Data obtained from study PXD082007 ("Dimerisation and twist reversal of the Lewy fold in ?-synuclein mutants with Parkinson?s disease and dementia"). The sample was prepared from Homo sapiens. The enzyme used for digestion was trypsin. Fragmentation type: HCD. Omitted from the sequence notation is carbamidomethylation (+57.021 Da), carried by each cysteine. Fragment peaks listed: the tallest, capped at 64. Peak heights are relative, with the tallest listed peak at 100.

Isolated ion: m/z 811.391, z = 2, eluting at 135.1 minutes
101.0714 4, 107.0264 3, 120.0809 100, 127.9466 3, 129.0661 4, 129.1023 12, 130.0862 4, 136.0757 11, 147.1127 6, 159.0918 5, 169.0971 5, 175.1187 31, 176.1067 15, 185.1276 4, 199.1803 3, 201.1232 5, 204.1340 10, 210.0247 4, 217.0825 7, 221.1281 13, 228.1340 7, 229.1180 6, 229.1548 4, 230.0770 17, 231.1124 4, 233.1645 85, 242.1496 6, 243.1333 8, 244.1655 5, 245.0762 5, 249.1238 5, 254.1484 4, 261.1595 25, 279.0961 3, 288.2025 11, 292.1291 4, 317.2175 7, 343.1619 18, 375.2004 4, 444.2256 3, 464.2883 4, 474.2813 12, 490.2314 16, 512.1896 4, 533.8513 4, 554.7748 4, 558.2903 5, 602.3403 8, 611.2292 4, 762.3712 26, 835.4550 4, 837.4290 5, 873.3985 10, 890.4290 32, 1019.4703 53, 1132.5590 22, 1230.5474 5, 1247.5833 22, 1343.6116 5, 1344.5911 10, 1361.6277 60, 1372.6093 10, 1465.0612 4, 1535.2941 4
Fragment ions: [(175.1187, "y1 +R"), (288.2025, "y2 +I"), (474.2813, "y3 +W"), (602.3403, "y4 +Q"), (762.3712, "y5 +C"), (890.4290, "y6 +Q"), (1019.4703, "y7 +E"), (1132.5590, "y8 +L"), (1247.5833, "y9 +D"), (1361.6277, "y10 +N"), (261.1595, "b2 +FI"), (375.2004, "b3 +N"), (490.2314, "b4 +D"), (873.3985, "y6-NH3"), (1230.5474, "y9-NH3"), (1343.6116, "y10-H2O"), (1344.5911, "y10-NH3"), (233.1645, "a2"), (201.1232, "int. DL-CO"), (228.1340, "int. IN"), (229.1180, "int. DL"), (230.0770, "int. ND"), (243.1333, "int. LE"), (343.1619, "int. IND"), (101.0714, "immonium Q"), (120.0809, "immonium F"), (159.0918, "immonium W")]
Leading candidate: FINDLEQCQWIR (high)
Modified residues: only the fixed ones
Elemental formula: C72H108N20O21S
Organism: Homo sapiens
Cleavage: one end was not made by the enzyme
Stretches of unproven order: F1-I2